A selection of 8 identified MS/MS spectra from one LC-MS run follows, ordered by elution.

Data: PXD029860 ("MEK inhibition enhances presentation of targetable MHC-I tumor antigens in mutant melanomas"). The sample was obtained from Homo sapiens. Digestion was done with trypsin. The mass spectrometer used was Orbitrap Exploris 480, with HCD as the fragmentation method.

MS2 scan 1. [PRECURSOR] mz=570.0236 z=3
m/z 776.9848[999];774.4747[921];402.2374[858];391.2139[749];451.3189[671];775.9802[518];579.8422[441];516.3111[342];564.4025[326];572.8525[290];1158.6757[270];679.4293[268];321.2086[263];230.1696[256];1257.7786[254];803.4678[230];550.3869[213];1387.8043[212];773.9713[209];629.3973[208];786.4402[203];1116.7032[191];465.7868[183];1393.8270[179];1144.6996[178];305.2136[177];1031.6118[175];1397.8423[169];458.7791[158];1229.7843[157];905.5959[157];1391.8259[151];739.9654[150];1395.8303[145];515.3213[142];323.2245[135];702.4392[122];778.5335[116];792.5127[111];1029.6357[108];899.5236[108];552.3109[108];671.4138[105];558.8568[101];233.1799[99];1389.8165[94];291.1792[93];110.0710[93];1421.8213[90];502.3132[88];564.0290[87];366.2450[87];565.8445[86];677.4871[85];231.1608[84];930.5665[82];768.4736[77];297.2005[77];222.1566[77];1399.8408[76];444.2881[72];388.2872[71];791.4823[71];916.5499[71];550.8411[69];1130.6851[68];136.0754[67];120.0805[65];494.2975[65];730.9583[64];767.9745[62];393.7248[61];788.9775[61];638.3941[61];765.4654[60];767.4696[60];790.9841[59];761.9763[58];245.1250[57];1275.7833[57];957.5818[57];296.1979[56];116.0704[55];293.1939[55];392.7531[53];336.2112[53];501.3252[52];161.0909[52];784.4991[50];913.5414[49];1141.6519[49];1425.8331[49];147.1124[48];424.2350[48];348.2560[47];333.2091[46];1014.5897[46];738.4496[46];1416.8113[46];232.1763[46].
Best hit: [TMTpro]-RINDIIEVK[TMTpro]
Probability correct: 0.99
Lower-ranked matches: none found
PTMs: a TMTpro tag on the N-terminus and a TMTpro tag on K9
Error: -2.9 ppm
Backbone bonds with an ion: 6 of 8
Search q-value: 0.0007
Protein match: Unconventional myosin-Id (MYO1D, O94832)
Interpreted peaks:
mz,ion
231.1608,b1++
305.2136,tag ion
336.2112,b3-NH3++
393.7248,b4-NH3++
402.2374,b4++
451.3189,y1
458.7791,b5++
515.3213,b6++
550.3869,y2
579.8422,b7++
671.4138,b3-NH3
679.4293,y3
786.4402,b4-NH3
792.5127,y4
803.4678,b4
899.5236,b5-NH3
905.5959,y5
916.5499,b5
1029.6357,b6
1130.6851,a7
1141.6519,b7-NH3
1158.6757,b7

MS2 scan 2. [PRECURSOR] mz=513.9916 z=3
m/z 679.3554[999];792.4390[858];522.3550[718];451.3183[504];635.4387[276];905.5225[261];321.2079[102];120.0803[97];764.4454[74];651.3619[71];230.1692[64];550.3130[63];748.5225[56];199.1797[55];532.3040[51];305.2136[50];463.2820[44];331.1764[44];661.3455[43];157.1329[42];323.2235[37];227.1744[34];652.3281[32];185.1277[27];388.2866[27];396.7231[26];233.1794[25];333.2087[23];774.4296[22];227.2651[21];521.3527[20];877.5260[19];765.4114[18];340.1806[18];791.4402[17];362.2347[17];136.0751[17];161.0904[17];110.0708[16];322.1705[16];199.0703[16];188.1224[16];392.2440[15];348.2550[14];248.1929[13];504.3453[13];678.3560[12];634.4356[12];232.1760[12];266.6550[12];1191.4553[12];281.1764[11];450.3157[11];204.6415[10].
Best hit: [TMTpro]-GTSELLLAK[TMTpro]
Probability correct: 0.99
Lower-ranked matches: none found
PTMs: a TMTpro tag on the N-terminus and a TMTpro tag on K9
Error: +0.1 ppm
Backbone bonds with an ion: 8 of 8
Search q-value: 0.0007
Interpreted peaks:
mz,ion
157.1329,int(LA-CO)
185.1277,int(LA)
199.1797,int(LL-CO)
227.1744,int(LL)
305.2136,tag ion
362.2347,b1
451.3183,y1
463.2820,b2
504.3453,y2-H2O
522.3550,y2
532.3040,b3-H2O
550.3130,b3
635.4387,y3
651.3619,a4
661.3455,b4-H2O
679.3554,b4
748.5225,y4
764.4454,a5
774.4296,b5-H2O
792.4390,b5
877.5260,a6
905.5225,b6

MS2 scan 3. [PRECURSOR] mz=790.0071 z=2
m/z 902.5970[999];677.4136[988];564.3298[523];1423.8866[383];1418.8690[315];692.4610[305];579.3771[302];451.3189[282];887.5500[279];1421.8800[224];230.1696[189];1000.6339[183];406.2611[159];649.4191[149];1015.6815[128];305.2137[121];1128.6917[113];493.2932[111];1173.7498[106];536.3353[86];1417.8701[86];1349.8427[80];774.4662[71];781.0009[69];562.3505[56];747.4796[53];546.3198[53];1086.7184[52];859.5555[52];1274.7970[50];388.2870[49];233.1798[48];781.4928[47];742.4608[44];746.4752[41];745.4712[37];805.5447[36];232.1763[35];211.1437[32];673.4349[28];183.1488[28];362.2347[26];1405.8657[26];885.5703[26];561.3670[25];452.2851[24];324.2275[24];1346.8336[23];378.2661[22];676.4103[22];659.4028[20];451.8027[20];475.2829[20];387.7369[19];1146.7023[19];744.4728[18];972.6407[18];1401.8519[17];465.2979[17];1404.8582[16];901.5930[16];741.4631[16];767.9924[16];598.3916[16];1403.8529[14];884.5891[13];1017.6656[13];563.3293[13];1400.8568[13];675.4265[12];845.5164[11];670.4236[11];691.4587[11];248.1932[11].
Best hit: [TMTpro]-TSALPIIQK[TMTpro]
Probability correct: 0.99
Lower-ranked matches: none found
PTMs: a TMTpro tag on the N-terminus and a TMTpro tag on K9
Error: -0.3 ppm
Backbone bonds with an ion: 8 of 8
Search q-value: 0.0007
Protein match: Perilipin-2 (PLIN2, Q99541)
Interpreted peaks:
mz,ion
183.1488,int(LP-CO)
211.1437,int(LP)
305.2137,tag ion
324.2275,int(LPI)
378.2661,a1
406.2611,b1
451.3189,y1
451.8027,y5++
452.2851,int(PIIQ)
465.2979,a2
475.2829,b2-H2O
493.2932,b2
536.3353,a3
546.3198,b3-H2O
561.3670,y2-H2O
562.3505,y2-NH3
564.3298,b3
579.3771,y2
649.4191,a4
659.4028,b4-H2O
677.4136,b4
692.4610,y3
746.4752,a5
774.4662,b5
781.0009,precursor-H2O++
781.4928,precursor-NH3++
805.5447,y4
859.5555,a6
885.5703,y5-NH3
887.5500,b6
902.5970,y5
972.6407,a7
1000.6339,b7
1015.6815,y6
1086.7184,y7
1128.6917,b8
1173.7498,y8

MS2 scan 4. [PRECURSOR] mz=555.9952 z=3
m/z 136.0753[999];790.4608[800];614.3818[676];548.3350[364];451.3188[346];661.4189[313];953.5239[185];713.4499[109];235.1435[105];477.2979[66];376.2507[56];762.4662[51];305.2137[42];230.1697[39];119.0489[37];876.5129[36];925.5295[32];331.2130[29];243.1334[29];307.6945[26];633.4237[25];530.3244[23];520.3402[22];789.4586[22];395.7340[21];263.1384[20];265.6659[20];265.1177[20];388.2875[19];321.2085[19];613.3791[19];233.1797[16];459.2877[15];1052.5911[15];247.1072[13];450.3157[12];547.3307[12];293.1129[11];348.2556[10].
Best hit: [TMTpro]-ATALEYVYK[TMTpro]
Probability correct: 0.99
Lower-ranked matches: none found
PTMs: a TMTpro tag on the N-terminus and a TMTpro tag on K9
Error: +0.2 ppm
Backbone bonds with an ion: 8 of 8
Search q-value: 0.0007
Protein match: Biogenesis of lysosome-related organelles complex 1 subunit 1 (BLOC1S1, P78537)
Interpreted peaks:
mz,ion
136.0753,Imm-Y
235.1435,int(YV-CO)
243.1334,int(LE)
263.1384,int(YV)
265.1177,int(EY-CO)
293.1129,int(EY)
305.2137,tag ion
307.6945,y2++
348.2556,a1
376.2507,b1
451.3188,y1
459.2877,b2-H2O
477.2979,b2
520.3402,a3
530.3244,b3-H2O
548.3350,b3
614.3818,y2
633.4237,a4
661.4189,b4
713.4499,y3
762.4662,a5
790.4608,b5
876.5129,y4
925.5295,a6
953.5239,b6
1052.5911,b7

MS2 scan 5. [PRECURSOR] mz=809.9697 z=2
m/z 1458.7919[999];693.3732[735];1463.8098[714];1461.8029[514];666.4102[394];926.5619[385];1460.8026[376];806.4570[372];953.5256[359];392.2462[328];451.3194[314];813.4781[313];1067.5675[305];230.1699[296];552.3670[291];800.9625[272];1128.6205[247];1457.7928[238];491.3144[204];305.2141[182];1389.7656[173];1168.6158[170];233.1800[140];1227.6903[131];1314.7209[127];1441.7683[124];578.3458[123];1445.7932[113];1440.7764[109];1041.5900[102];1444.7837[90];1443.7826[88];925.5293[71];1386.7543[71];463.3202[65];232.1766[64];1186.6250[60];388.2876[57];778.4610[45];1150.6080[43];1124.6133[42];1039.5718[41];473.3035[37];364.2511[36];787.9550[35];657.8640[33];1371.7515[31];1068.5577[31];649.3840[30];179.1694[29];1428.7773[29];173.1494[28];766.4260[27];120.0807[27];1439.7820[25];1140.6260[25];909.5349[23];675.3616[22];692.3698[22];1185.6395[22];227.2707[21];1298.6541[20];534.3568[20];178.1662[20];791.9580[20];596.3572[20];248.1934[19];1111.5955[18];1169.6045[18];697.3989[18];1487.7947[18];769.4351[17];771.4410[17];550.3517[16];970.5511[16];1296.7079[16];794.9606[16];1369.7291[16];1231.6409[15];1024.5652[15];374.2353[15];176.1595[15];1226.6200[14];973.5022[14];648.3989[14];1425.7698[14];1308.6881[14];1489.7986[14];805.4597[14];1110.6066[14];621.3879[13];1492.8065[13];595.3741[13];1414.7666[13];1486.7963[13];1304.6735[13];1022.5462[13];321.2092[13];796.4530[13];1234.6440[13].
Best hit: [TMTpro]-SVSDLFNTK[TMTpro]
Probability correct: 0.99
Lower-ranked matches: none found
PTMs: a TMTpro tag on the N-terminus and a TMTpro tag on K9
Error: +1.6 ppm
Backbone bonds with an ion: 8 of 8
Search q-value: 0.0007
Protein match: Nesprin-2 (SYNE2, Q8WXH0)
Interpreted peaks:
mz,ion
120.0807,Imm-F
305.2141,tag ion
364.2511,a1
392.2462,b1
451.3194,y1
463.3202,a2
473.3035,b2-H2O
491.3144,b2
534.3568,y2-H2O
550.3517,a3
552.3670,y2
578.3458,b3
648.3989,y3-H2O
649.3840,y3-NH3
666.4102,y3
675.3616,b4-H2O
693.3732,b4
778.4610,a5
796.4530,y4-NH3
800.9625,precursor-H2O++
806.4570,b5
813.4781,y4
909.5349,y5-NH3
925.5293,a6
926.5619,y5
953.5256,b6
1024.5652,y6-NH3
1039.5718,a7
1041.5900,y6
1067.5675,b7
1110.6066,y7-H2O
1111.5955,y7-NH3
1128.6205,y7
1140.6260,a8
1150.6080,b8-H2O
1168.6158,b8
1227.6903,y8

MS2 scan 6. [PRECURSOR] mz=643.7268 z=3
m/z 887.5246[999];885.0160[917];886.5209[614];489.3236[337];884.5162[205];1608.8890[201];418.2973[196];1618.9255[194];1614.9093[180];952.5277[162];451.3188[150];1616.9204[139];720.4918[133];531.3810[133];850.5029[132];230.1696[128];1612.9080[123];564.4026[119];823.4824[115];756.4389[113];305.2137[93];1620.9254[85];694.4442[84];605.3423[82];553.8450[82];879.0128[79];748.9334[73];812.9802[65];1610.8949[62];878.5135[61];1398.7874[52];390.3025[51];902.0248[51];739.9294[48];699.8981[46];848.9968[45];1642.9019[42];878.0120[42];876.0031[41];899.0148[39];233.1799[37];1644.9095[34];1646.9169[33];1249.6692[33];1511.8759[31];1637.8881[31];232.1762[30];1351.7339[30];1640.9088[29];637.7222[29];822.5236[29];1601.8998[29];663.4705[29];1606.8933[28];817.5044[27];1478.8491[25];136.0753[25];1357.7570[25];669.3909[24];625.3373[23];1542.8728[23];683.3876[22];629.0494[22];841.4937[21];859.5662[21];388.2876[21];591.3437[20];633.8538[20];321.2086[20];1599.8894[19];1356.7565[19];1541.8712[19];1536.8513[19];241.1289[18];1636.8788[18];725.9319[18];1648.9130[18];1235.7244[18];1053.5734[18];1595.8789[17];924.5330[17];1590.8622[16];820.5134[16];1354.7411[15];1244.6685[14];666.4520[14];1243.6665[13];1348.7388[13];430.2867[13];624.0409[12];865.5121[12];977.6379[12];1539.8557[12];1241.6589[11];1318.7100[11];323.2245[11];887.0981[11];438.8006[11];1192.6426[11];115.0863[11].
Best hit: [TMTpro]-LIYEETRGVLK[TMTpro]
Probability correct: 0.99
Lower-ranked matches: none found
PTMs: a TMTpro tag on the N-terminus and a TMTpro tag on K11
Error: -0.3 ppm
Backbone bonds with an ion: 10 of 10
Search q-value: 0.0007
Protein match: Histone H4 (H4C1, P62805)
Interpreted peaks:
mz,ion
136.0753,Imm-Y
305.2137,tag ion
390.3025,a1
418.2973,b1
430.2867,y5-NH3++
438.8006,y5++
451.3188,y1
489.3236,y6++
531.3810,b2
553.8450,y7++
564.4026,y2
605.3423,b7++
625.3373,b8-NH3++
633.8538,b8++
637.7222,precursor-H2O+++
663.4705,y3
666.4520,a3
683.3876,b9++
694.4442,b3
699.8981,y9++
720.4918,y4
739.9294,b10++
756.4389,y10++
823.4824,b4
859.5662,y5-NH3
924.5330,a5
952.5277,b5
977.6379,y6
1053.5734,b6
1192.6426,b7-NH3
1235.7244,y8
1249.6692,b8-NH3
1348.7388,b9-NH3
1398.7874,y9
1478.8491,b10
1511.8759,y10

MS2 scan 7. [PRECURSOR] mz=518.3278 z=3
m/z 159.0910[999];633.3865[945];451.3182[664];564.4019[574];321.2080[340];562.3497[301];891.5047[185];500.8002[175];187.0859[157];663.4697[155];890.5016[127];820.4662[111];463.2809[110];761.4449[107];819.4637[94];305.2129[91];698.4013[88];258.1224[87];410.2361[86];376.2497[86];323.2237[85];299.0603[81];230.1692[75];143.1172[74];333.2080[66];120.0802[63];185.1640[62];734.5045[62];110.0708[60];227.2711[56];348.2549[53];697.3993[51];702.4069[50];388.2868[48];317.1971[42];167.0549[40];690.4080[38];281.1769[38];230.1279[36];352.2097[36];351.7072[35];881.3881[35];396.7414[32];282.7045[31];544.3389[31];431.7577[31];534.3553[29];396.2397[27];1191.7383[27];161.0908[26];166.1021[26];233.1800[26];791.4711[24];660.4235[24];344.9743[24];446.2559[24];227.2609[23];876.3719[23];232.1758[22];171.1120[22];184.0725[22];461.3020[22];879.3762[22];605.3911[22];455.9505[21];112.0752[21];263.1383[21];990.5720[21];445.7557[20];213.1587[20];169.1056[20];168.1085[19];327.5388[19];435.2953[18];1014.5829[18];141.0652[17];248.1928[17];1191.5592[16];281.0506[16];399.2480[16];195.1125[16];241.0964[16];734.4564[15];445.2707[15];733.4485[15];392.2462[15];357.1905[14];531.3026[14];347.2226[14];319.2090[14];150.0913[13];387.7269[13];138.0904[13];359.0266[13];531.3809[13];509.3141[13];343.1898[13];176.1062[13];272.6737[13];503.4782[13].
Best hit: [TMTpro]-ASVAWAVLK[TMTpro]
Probability correct: 0.99
Lower-ranked matches: none found
PTMs: a TMTpro tag on the N-terminus and a TMTpro tag on K9
Error: -1.2 ppm
Backbone bonds with an ion: 8 of 8
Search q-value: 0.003
Interpreted peaks:
mz,ion
143.1172,int(VA-CO)
159.0910,Imm-W
171.1120,int(VA)
185.1640,int(VL-CO)
213.1587,int(VL)
230.1279,int(AW-CO)
258.1224,int(AW)
282.7045,y2++
305.2129,tag ion
348.2549,a1
357.1905,int(VAW)
376.2497,b1
445.2707,b2-H2O
451.3182,y1
463.2809,b2
534.3553,a3
544.3389,b3-H2O
562.3497,b3
564.4019,y2
605.3911,a4
633.3865,b4
663.4697,y3
734.5045,y4
791.4711,a5
819.4637,b5
890.5016,b6

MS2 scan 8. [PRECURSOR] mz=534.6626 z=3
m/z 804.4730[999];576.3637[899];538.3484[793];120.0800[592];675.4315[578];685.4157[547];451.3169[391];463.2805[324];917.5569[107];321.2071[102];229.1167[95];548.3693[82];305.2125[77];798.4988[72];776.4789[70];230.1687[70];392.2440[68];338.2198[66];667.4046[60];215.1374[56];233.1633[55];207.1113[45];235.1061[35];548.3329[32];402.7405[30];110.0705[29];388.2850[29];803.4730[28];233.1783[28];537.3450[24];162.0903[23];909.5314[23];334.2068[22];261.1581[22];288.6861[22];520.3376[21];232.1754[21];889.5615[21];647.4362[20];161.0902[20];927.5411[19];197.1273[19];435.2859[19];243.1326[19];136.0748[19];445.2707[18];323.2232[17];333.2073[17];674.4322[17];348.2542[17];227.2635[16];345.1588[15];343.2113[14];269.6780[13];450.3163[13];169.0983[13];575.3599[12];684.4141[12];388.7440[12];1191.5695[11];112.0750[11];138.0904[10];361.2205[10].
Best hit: [TMTpro]-SAIVEIFSK[TMTpro]
Probability correct: 0.99
Lower-ranked matches: none found
PTMs: a TMTpro tag on the N-terminus and a TMTpro tag on K9
Error: -1.6 ppm
Backbone bonds with an ion: 8 of 8
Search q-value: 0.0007
Protein match: LIM domain and actin-binding protein 1 (LIMA1, Q9UHB6)
Interpreted peaks:
mz,ion
120.0800,Imm-F
207.1113,int(FS-CO)
215.1374,int(EI-CO)
229.1167,int(VE)
233.1633,int(IF-CO)
235.1061,int(FS)
243.1326,int(EI)
261.1581,int(IF)
269.6780,y2++
305.2125,tag ion
334.2068,y3-H2O++
343.2113,y3++
392.2440,b1
435.2859,a2
445.2707,b2-H2O
451.3169,y1
463.2805,b2
520.3376,y2-H2O
538.3484,y2
548.3693,a3
576.3637,b3
647.4362,a4
667.4046,y3-H2O
675.4315,b4
685.4157,y3
776.4789,a5
798.4988,y4
804.4730,b5
889.5615,a6
909.5314,y5-H2O
917.5569,b6
927.5411,y5